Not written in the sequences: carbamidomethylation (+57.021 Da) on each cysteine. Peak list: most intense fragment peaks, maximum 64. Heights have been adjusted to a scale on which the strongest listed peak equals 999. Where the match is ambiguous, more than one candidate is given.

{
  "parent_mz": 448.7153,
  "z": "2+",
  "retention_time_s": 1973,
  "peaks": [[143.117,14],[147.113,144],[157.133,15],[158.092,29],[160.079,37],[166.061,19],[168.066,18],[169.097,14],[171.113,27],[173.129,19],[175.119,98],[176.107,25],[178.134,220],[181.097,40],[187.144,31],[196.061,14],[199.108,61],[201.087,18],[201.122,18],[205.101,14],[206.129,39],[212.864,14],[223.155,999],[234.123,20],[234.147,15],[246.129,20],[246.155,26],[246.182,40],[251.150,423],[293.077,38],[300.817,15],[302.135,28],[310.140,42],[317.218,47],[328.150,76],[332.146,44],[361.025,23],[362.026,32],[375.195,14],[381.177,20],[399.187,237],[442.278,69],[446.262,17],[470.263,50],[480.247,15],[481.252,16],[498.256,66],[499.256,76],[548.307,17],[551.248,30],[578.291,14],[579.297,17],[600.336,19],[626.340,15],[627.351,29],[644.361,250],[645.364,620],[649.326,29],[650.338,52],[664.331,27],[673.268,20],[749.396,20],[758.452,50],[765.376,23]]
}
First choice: MTIM[+15.9949]EQK
Probability: 0.90
Modified residues: oxidation on M4
Elemental formula: C36H65N9O13S2
Theoretical neutral mass: 895.4143 Da
Explained intensity: 6%
Backbone bonds with an ion: 4 of 6
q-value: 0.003
Protein match: ATP-binding cassette sub-family D member 3 (Abcd3, P16970)
Location: 254-260
Taxon: Rattus norvegicus
Measured neutral mass: 895.416 Da
Order not fixed by the main ion series: M4-Q6
Peak assignments: {"y1+": 147.11, "y4+": 551.25, "y5+": 664.33, "y6+": 765.38, "y5-CH4SO+": 600.34, "a2+": 205.10}
Looks chimeric with: HIPTEAVK, 2+, precursor 447.76. Ions: y2+ 246.18, b2+ 251.15, y3+ 317.22, y4+ 446.26, b5+ 578.29, y6+ 644.36, b6+ 649.33

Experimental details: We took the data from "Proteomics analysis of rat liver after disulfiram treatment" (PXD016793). Biological source: Rattus norvegicus. Recorded for this sample: strain: Sprague-Dawley; material: liver; treatment: disulfiram; dose: 100 mg/kg body weight; medium: standard diet; time: 12 weeks. Digested with trypsin. Tandem mass spectra were obtained on Q Exactive by means of HCD fragmentation.